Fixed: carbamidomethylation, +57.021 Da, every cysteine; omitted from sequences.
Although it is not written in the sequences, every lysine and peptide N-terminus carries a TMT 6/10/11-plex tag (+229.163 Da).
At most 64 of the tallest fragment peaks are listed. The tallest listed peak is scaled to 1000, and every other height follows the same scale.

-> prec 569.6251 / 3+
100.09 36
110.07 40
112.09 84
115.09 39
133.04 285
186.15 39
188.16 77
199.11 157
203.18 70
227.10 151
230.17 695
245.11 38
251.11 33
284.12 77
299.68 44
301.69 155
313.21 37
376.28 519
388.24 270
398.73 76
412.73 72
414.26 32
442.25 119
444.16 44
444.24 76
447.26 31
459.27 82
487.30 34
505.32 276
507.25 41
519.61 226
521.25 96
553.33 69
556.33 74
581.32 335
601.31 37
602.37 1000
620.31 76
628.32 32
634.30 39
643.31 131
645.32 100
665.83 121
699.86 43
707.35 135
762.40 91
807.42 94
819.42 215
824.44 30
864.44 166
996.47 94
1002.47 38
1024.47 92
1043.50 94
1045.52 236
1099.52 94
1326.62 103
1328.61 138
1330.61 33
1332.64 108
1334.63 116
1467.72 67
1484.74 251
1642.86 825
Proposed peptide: M[Oxidation]ERPEGCPEK (confident)
Chemical formula: C65[13C]8H121N17[15N]2O23S2
Monoisotopic mass: 1705.8533 Da
Precursor mass error: +0.1 ppm
Intensity explained: 45%
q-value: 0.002
From protein: Tyrosine-protein kinase ABL1 (ABL1, P00519)
Position in protein: 458-467
Precursor neutral mass: 1705.853 Da
Stretches of unproven order: P4-E5
Annotated peaks:
imm R-NH3 112.09
imm C(cam) 133.04
whole tag 230.17
int PEG 284.12
y_3++ 301.69
y_1+ 376.28
b_2-CH4SO+ 442.25
int PEGC 444.16
y_2-H2O+ 487.30
y_2+ 505.32
y_8++ 601.31
y_3+ 602.37
b_3-NH3+ 645.32
y_9++ 665.83
y_4+ 762.40
y_5+ 819.42
b_5-CH4SO+ 824.44
y_7+ 1045.52

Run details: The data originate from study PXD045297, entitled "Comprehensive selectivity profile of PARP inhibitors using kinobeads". The biological source of the sample is Homo sapiens. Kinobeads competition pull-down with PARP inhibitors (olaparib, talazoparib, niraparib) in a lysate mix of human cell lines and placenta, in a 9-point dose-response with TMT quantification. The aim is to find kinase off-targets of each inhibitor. Recorded for this sample: material: lysate mix of HEK293, K-562, HepG2 cells and placenta; method: kinobeads pull-down, TMT labelled. Protease used: trypsin.